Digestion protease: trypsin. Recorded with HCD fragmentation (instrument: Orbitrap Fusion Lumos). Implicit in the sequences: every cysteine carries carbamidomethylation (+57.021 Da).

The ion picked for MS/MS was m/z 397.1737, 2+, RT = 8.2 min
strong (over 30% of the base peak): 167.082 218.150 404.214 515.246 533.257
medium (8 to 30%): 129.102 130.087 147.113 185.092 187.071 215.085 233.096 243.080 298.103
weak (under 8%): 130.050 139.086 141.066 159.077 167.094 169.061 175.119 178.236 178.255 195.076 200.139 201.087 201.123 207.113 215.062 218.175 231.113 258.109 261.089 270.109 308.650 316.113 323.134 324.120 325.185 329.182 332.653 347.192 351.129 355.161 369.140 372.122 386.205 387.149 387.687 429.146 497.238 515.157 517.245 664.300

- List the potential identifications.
  EMEGEAK, probability 0.99

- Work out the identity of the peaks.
    147.113 y_1
  218.150 y_2
  347.192 y_3
  404.214 y_4
  533.257 y_5
  664.300 y_6
  332.653 y_6++
  261.089 b_2
  129.102 y_1-H2O
  130.087 y_1-NH3
  200.139 y_2-H2O
  201.123 y_2-NH3
  329.182 y_3-H2O
  386.205 y_4-H2O
  515.246 y_5-H2O
  243.080 b_2-H2O
  372.122 b_3-H2O
  429.146 b_4-H2O
  233.096 a_2
  159.077 EG-CO internal
  169.061 EG-H2O internal
  187.071 EG internal
  201.087 EA internal
  258.109 GEA internal
  298.103 EGE-H2O internal
  316.113 EGE internal
  387.149 EGEA internal